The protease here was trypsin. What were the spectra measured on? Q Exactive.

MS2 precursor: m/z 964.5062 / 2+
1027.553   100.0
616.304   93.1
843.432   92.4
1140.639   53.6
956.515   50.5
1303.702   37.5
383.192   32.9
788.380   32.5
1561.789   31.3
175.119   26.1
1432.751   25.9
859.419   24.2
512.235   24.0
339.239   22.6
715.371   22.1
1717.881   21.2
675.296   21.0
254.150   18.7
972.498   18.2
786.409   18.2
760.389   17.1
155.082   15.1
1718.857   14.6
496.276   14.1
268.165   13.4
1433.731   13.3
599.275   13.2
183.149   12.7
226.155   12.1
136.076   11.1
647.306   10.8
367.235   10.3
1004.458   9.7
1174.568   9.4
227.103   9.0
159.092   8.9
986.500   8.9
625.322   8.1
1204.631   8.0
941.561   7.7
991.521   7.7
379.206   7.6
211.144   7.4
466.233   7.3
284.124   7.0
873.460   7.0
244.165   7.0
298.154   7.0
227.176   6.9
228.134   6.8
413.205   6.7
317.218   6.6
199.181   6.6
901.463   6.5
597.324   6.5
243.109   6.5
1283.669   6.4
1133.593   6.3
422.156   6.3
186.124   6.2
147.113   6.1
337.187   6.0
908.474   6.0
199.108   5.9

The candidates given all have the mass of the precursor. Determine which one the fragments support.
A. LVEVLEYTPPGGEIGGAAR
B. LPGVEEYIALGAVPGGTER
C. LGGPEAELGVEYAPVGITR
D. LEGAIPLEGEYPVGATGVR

It is B, LPGVEEYIALGAVPGGTER. Matched ions (b and y): 1 for A, 20 for B, 2 for C and 2 for D.

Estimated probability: 99%
Matched peaks:
| m/z | ion |
|---|---|
| 175.119 | y1 |
| 616.304 | y6 |
| 715.371 | y7 |
| 786.409 | y8 |
| 843.432 | y9 |
| 956.515 | y10 |
| 1027.553 | y11 |
| 1140.639 | y12 |
| 1303.702 | y13 |
| 1432.751 | y14 |
| 1561.789 | y15 |
| 1717.881 | y17 |
| 211.144 | b2 |
| 268.165 | b3 |
| 367.235 | b4 |
| 496.276 | b5 |
| 625.322 | b6 |
| 788.380 | b7 |
| 901.463 | b8 |
| 972.498 | b9 |
| 599.275 | y6-NH3 |
| 183.149 | a2 |
| 339.239 | a4 |
| 597.324 | a6 |
| 760.389 | a7 |
| 155.082 | int(PG) |
| 228.134 | int(GAV) |
| 254.150 | int(PGV) |
| 383.192 | int(PGVE) |
| 422.156 | int(EEY) |
| 512.235 | int(PGVEE) |
| 675.296 | int(PGVEEY) |
| 136.076 | immonium Y |